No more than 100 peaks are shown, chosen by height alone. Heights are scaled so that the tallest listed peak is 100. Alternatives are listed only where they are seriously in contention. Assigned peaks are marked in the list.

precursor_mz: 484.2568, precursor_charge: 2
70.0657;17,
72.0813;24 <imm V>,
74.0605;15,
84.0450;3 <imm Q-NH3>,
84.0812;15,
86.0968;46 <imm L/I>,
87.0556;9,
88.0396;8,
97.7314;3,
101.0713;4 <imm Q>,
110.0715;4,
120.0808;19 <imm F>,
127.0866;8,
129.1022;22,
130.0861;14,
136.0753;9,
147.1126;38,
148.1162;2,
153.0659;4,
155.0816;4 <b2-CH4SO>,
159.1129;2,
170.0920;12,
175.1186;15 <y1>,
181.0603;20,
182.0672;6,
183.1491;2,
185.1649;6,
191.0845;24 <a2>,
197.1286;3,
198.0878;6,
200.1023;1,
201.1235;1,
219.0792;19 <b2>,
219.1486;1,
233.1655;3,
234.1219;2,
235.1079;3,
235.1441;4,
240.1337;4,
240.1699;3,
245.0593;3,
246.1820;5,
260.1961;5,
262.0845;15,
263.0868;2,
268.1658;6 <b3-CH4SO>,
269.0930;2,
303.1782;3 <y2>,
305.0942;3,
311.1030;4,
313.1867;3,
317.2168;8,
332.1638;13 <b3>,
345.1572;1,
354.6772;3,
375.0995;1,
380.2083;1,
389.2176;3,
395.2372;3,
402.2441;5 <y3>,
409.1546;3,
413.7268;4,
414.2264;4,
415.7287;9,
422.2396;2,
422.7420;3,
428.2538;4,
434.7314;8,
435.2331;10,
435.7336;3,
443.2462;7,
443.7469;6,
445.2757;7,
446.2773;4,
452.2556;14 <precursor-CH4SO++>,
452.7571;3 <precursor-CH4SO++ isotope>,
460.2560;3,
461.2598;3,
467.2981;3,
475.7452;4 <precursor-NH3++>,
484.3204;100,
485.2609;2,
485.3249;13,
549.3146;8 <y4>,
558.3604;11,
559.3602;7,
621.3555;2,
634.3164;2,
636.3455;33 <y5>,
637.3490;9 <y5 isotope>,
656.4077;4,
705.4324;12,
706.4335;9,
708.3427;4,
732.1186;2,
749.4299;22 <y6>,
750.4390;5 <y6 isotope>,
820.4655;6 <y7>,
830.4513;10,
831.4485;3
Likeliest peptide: M(+15.99)ALSFVQR (confidence 99%)
Mods: oxidation on M1
Formula: C42H70N12O12S
Calculated mass: 966.4957 Da
Error: +3.5 ppm
Matched intensity: 34%
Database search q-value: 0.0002
From protein: COP9 signalosome complex subunit 1 (GPS1, Q13098)
Protein positions: 77-84

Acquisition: Sample source (organism): Homo sapiens. Sample details: strain: M9-ENL1; material: cell lysate; extract: neutravidin pull-down with biotinylated micheliolide probe. The proteins underwent trypsin digestion. Spectra from Q Exactive Plus, fragmentation method HCD.